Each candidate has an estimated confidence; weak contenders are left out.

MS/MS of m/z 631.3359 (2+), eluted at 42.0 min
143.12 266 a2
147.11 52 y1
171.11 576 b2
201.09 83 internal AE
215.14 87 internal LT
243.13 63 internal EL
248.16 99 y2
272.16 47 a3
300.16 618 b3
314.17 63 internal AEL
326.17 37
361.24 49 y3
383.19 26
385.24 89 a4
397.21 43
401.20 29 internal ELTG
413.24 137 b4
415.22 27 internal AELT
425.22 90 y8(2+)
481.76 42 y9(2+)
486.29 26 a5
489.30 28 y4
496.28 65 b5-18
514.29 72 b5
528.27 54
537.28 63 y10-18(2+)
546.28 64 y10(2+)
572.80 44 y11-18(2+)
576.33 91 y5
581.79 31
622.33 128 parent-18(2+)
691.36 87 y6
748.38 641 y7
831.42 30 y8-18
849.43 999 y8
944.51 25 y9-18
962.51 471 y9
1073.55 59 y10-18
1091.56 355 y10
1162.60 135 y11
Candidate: VAELTGDSQLTK 0.99
Modified residues: none
Formula: C53H92N14O21
Intensity explained: 97%
Bond coverage: 11 of 11
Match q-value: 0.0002
Organism: Schizosaccharomyces pombe
Observed mass: 1260.657 Da

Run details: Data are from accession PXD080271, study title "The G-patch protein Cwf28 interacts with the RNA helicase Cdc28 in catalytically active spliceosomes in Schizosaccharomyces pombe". The sample was taken from Schizosaccharomyces pombe. Experimental condition: strain: h- cwf28-TAP::KanMX4; genotype: Cwf28 C-terminally TAP-tagged; material: tandem affinity purification eluate from cells; treatment: bait: Cwf28-TAP; medium: YE + 5S, 32 °C; extract: tandem affinity purification, tryptic digest. Protein digestion was performed with trypsin. Mass spectrometer LTQ Orbitrap Elite, fragmentation HCD.